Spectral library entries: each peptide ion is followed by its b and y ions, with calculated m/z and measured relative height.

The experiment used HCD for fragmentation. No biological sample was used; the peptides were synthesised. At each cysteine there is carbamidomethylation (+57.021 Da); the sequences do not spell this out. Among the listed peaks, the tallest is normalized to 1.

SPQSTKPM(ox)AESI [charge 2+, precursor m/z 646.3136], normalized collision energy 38
> 132.102 0.57 <y1>
> 185.092 0.85 <b2>
> 219.134 1.00 <y2>
> 313.151 0.42 <b3>
> 400.183 0.23 <b4>
> 419.214 0.07 <y4>
> 472.729 0.04 <b9++>
> 501.230 0.07 <b5>
> 537.250 0.08 <b10++>
> 602.798 0.05 <y11++>
> 629.325 0.17 <b6>
> 663.302 0.93 <y6>
> 791.397 0.18 <y7>
> 873.413 0.06 <b8>
> 892.444 0.10 <y8>
> 944.451 0.06 <b9>
> 979.477 0.35 <y9>
> 1073.493 0.08 <b10>
> 1107.535 0.07 <y10>

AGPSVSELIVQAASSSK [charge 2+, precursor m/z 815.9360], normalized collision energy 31
> 129.066 0.04 <b2>
> 147.113 0.08 <y1>
> 226.119 0.08 <b3>
> 234.145 0.03 <y2>
> 313.151 0.11 <b4>
> 321.177 0.08 <y3>
> 408.209 0.17 <y4>
> 412.219 0.12 <b5>
> 479.246 0.15 <y5>
> 499.251 0.03 <b6>
> 550.283 0.20 <y6>
> 628.294 0.04 <b7>
> 678.342 0.29 <y7>
> 741.378 0.13 <b8>
> 751.907 0.26 <y15++>
> 777.410 0.53 <y8>
> 780.417 0.05 <y16++>
> 854.462 0.07 <b9>
> 890.494 0.42 <y9>
> 953.530 0.04 <b10>
> 1003.578 0.35 <y10>
> 1132.621 0.19 <y11>
> 1219.653 1.00 <y12>
> 1318.721 0.17 <y13>
> 1405.753 0.09 <y14>

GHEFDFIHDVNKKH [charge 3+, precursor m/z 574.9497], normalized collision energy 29
> 156.077 1.00 <y1>
> 195.088 0.66 <b2>
> 284.172 0.06 <y2>
> 313.193 0.01 <y5++>
> 324.130 0.23 <b3>
> 367.151 0.01 <b6++>
> 370.706 0.02 <y6++>
> 412.267 0.02 <y3>
> 439.236 0.18 <y7++>
> 471.199 0.03 <b4>
> 492.222 0.05 <b8++>
> 495.778 0.03 <y8++>
> 526.310 0.04 <y4>
> 549.736 0.10 <b9++>
> 586.226 0.10 <b5>
> 599.270 0.02 <b10++>
> 625.378 0.07 <y5>
> 626.825 0.03 <y10++>
> 656.291 0.02 <b11++>
> 700.359 0.13 <y11++>
> 720.339 0.05 <b12++>
> 733.294 0.14 <b6>
> 740.405 0.13 <y6>
> 764.881 0.25 <y12++>
> 784.386 0.14 <b13++>
> 846.378 0.11 <b7>
> 877.464 0.10 <y7>
> 983.437 0.01 <b8>
> 990.548 0.01 <y8>
> 1098.464 0.02 <b9>
> 1137.616 0.01 <y9>
> 1197.532 0.02 <b10>
> 1252.643 0.01 <y10>
> 1311.575 0.01 <b11>

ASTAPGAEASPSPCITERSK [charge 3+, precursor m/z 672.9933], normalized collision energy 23
> 159.076 0.02 <b2>
> 260.124 0.03 <b3>
> 331.161 0.09 <b4>
> 428.214 0.01 <b5>
> 485.235 0.01 <b6>
> 495.755 0.01 <y8++>
> 556.273 0.01 <b7>
> 587.798 0.01 <y10++>
> 631.314 0.01 <y11++>
> 666.832 0.02 <y12++>
> 731.354 0.03 <y13++>
> 756.352 0.01 <b9>
> 766.872 0.02 <y14++>
> 795.383 0.05 <y15++>
> 843.909 1.00 <y16++>
> 879.428 0.06 <y17++>
> 929.952 0.05 <y18++>
> 973.468 0.01 <y19++>
> 990.504 0.01 <y8>
> 1174.589 0.01 <y10>

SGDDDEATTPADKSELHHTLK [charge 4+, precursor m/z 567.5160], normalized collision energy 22
> 145.061 0.21 <b2>
> 147.113 0.04 <y1>
> 260.088 0.15 <b3>
> 361.245 0.02 <y3>
> 374.727 0.05 <y6++>
> 375.115 0.09 <b4>
> 459.249 0.42 <y12+++>
> 490.142 0.07 <b5>
> 492.932 0.15 <y13+++>
> 526.614 0.11 <y14+++>
> 550.293 0.17 <y15+++>
> 593.307 0.08 <y16+++>
> 604.325 0.03 <y10++>
> 619.184 0.06 <b6>
> 631.650 0.17 <y17+++>
> 639.844 0.04 <y11++>
> 669.992 0.25 <y18+++>
> 688.370 1.00 <y12++>
> 690.221 0.06 <b7>
> 708.334 0.53 <y19+++>
> 727.342 0.31 <y20+++>
> 738.894 0.20 <y13++>
> 789.418 0.17 <y14++>
> 791.269 0.04 <b8>
> 824.936 0.09 <y15++>
> 946.971 0.02 <y17++>

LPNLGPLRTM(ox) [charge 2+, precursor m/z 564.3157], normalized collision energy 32
> 166.053 0.07 <y1>
> 211.144 0.12 <b2>
> 267.101 0.04 <y2>
> 317.173 0.03 <y5++>
> 325.187 0.44 <b3>
> 345.684 0.02 <y6++>
> 402.226 0.02 <y7++>
> 423.202 0.05 <y3>
> 438.271 0.08 <b4>
> 459.247 0.02 <y8++>
> 481.793 0.01 <b9++>
> 495.293 0.04 <b5>
> 507.774 0.71 <y9++>
> 536.286 0.02 <y4>
> 592.345 0.01 <b6>
> 633.339 0.46 <y5>
> 690.360 1.00 <y6>
> 803.444 0.39 <y7>
> 861.531 0.01 <b8>
> 917.487 0.41 <y8>
> 1014.540 0.07 <y9>

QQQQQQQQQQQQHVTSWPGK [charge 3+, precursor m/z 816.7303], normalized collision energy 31
> 147.113 0.09 <y1>
> 204.134 0.12 <y2>
> 257.124 0.36 <b2>
> 301.187 1.00 <y3>
> 385.183 0.25 <b3>
> 456.240 0.03 <y8++>
> 487.266 0.11 <y4>
> 513.242 0.08 <b4>
> 574.298 0.07 <y5>
> 641.300 0.05 <b5>
> 648.328 0.02 <y11++>
> 675.346 0.14 <y6>
> 712.357 0.08 <y12++>
> 769.359 0.02 <b6>
> 774.414 0.08 <y7>
> 776.387 0.05 <y13++>
> 840.416 0.06 <y14++>
> 887.422 0.07 <b14++>
> 904.445 0.04 <y15++>
> 911.473 0.09 <y8>
> 968.475 0.05 <y16++>
> 1032.504 0.04 <y17++>
> 1039.532 0.03 <y9>
> 1167.591 0.02 <y10>
> 1295.649 0.03 <y11>

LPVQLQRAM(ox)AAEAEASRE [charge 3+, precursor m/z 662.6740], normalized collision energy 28
> 148.060 0.02 <y1>
> 211.144 0.30 <b2>
> 304.162 0.02 <y2>
> 310.213 0.12 <b3>
> 331.659 0.01 <y6++>
> 391.194 0.04 <y3>
> 396.180 0.01 <y7++>
> 418.261 0.04 <b7++>
> 431.699 0.01 <y8++>
> 438.271 0.15 <b4>
> 453.780 0.04 <b8++>
> 462.231 0.12 <y4>
> 527.297 0.08 <b9++>
> 540.735 0.01 <y10++>
> 551.355 0.05 <b5>
> 562.816 0.10 <b10++>
> 591.273 0.12 <y5>
> 598.334 0.11 <b11++>
> 654.304 0.20 <y12++>
> 662.310 0.42 <y6>
> 662.856 0.13 <b12++>
> 679.414 0.02 <b6>
> 698.374 0.04 <b13++>
> 718.333 0.37 <y13++>
> 762.896 0.03 <b14++>
> 774.875 0.57 <y14++>
> 791.353 0.16 <y7>
> 798.414 0.04 <b15++>
> 838.905 1.00 <y15++>
> 862.390 0.08 <y8>
> 888.439 0.70 <y16++>
> 906.552 0.01 <b8>
> 919.981 0.01 <b17++>
> 933.427 0.07 <y9>
> 936.965 0.29 <y17++>
> 1080.463 0.01 <y10>
> 1151.500 0.01 <y11>

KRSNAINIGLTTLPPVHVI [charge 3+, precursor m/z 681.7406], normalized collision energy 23
> 132.102 0.01 <y1>
> 231.170 0.01 <y2>
> 331.205 0.11 <y6++>
> 335.703 0.01 <b6++>
> 368.229 0.03 <y3>
> 387.747 0.02 <y7++>
> 392.725 0.03 <b7++>
> 449.267 0.10 <b8++>
> 477.778 0.11 <b9++>
> 486.278 0.01 <b4>
> 488.795 0.02 <y9++>
> 534.320 0.22 <b10++>
> 564.350 0.03 <y5>
> 584.844 0.20 <b11++>
> 635.367 0.26 <b12++>
> 661.403 1.00 <y6>
> 670.399 0.08 <b6>
> 691.909 0.79 <b13++>
> 740.436 0.02 <b14++>
> 774.487 0.11 <y7>
> 784.442 0.04 <b7>
> 838.496 0.04 <b16++>
> 875.535 0.11 <y8>
> 897.526 0.02 <b8>
> 907.026 0.02 <b17++>
> 954.548 0.04 <b9>
> 976.583 0.12 <y9>
> 1067.632 0.04 <b10>
> 1089.667 0.02 <y10>
> 1146.688 0.04 <y11>
> 1168.680 0.01 <b11>
> 1382.811 0.01 <b13>

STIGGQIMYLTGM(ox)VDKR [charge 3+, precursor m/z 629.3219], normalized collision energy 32
> 175.119 0.18 <y1>
> 189.087 0.52 <b2>
> 302.171 0.01 <b3>
> 303.214 0.65 <y2>
> 359.193 0.04 <b4>
> 361.187 0.03 <y6++>
> 411.711 0.05 <y7++>
> 418.241 0.08 <y3>
> 468.253 0.06 <y8++>
> 517.309 0.06 <y4>
> 544.273 0.01 <b6>
> 549.784 0.13 <y9++>
> 615.305 0.24 <y10++>
> 657.357 0.18 <b7>
> 664.345 0.04 <y5>
> 671.846 0.18 <y11++>
> 721.366 0.30 <y6>
> 735.876 0.04 <y12++>
> 764.387 0.22 <y13++>
> 792.897 1.00 <y14++>
> 822.414 0.51 <y7>
> 849.439 0.31 <y15++>
> 935.498 0.35 <y8>
> 1098.561 0.40 <y9>
> 1165.592 0.18 <b11>
> 1229.602 0.30 <y10>
> 1342.686 0.06 <y11>

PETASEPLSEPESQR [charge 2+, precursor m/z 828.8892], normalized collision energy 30
> 175.119 0.04 <y1>
> 227.103 0.28 <b2>
> 328.150 0.22 <b3>
> 390.210 0.07 <y3>
> 399.187 0.11 <b4>
> 486.219 0.07 <b5>
> 521.762 0.02 <y9++>
> 615.262 0.16 <b6>
> 616.305 0.31 <y5>
> 712.315 0.02 <b7>
> 745.348 0.06 <y6>
> 825.399 0.04 <b8>
> 832.380 0.14 <y7>
> 945.464 0.05 <y8>
> 1042.516 1.00 <y9>
> 1171.559 0.11 <y10>
> 1258.591 0.22 <y11>
> 1329.628 0.10 <y12>
> 1430.676 0.12 <y13>
> 1559.718 0.03 <y14>

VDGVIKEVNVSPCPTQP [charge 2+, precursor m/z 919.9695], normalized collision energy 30
> 116.071 0.12 <y1>
> 244.129 0.25 <y2>
> 272.124 0.24 <b3>
> 371.193 0.37 <b4>
> 442.230 1.00 <y4>
> 484.277 0.20 <b5>
> 602.260 0.18 <y5>
> 699.313 0.38 <y6>
> 741.414 0.35 <b7>
> 786.345 0.60 <y7>
> 840.483 0.55 <b8>
> 1053.594 0.72 <b10>
> 1140.626 0.53 <b11>
> 1397.709 0.39 <b13>

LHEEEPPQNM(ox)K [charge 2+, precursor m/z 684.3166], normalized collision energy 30
> 147.113 0.11 <y1>
> 251.150 1.00 <b2>
> 294.148 0.06 <y2>
> 380.193 0.38 <b3>
> 408.191 0.08 <y3>
> 509.235 0.17 <b4>
> 627.775 0.57 <y10++>
> 633.302 0.14 <y5>
> 638.278 0.47 <b5>
> 730.355 0.98 <y6>
> 735.331 0.07 <b6>
> 859.398 0.14 <y7>
> 960.442 0.06 <b8>
> 988.440 0.21 <y8>
> 1074.485 0.05 <b9>
> 1117.483 0.54 <y9>